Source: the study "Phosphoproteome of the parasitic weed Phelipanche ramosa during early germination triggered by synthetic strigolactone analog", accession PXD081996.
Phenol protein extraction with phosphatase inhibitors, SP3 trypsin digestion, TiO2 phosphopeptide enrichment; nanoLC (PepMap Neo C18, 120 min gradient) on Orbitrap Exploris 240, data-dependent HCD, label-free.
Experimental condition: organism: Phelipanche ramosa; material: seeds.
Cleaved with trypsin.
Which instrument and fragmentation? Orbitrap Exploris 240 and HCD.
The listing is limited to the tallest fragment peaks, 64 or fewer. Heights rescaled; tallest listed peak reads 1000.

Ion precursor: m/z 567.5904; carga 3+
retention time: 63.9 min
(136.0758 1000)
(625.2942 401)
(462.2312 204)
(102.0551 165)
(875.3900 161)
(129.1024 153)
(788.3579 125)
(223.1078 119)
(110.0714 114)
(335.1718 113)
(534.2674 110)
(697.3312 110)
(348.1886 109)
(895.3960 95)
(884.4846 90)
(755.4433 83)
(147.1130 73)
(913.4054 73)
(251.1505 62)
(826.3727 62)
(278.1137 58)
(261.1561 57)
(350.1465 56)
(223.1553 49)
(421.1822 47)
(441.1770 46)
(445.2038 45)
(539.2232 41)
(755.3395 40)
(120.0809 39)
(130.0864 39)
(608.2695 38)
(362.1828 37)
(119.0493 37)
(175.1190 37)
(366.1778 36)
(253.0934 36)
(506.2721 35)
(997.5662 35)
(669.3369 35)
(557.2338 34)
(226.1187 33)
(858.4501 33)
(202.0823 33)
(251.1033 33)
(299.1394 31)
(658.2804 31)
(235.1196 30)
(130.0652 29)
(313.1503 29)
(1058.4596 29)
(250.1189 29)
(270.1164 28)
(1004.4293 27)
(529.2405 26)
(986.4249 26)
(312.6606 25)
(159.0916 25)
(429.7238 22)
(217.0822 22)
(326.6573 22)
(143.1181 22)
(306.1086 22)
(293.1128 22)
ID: APHDLYESYYNSNK, firm, 99%
Mods: none
Elemental formula: C76H105N19O26
Theoretical neutral mass: 1699.7478 Da
Explained intensity: 80%
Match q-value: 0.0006
Precursor neutral mass: 1699.749 Da
Residues whose order the peaks leave open: A1-D4
Fragment assignments: imm. Y (136.08); y5 (625.29); y4 (462.23); imm. E (102.06); y7 (875.39); y1-H2O (129.10); y6 (788.36); y4-NH3^2 (223.11); imm. H (110.07); b5 (534.27); b6 (697.33); y3 (348.19); b8-H2O (895.40); y1 (147.11); b8 (913.41); b7 (826.37); int(YN) (278.11); y2 (261.16); int(PHD) (350.15); b4 (421.18); int(YYN) (441.18); y4-NH3 (445.20); int(PHDLYE) (755.34); y1-NH3 (130.09); y5-NH3 (608.27); int(HDL) (366.18); int(HD) (253.09); a5 (506.27); a6 (669.34); int(NS) (202.08); int(SY) (251.10); int(PH) (235.12); y5^2 (313.15); b9-H2O (1058.46); int(YN-CO) (250.12); y8 (1004.43); int(HDLY) (529.24); y8-H2O (986.42); int(ES) (217.08); int(YE) (293.11)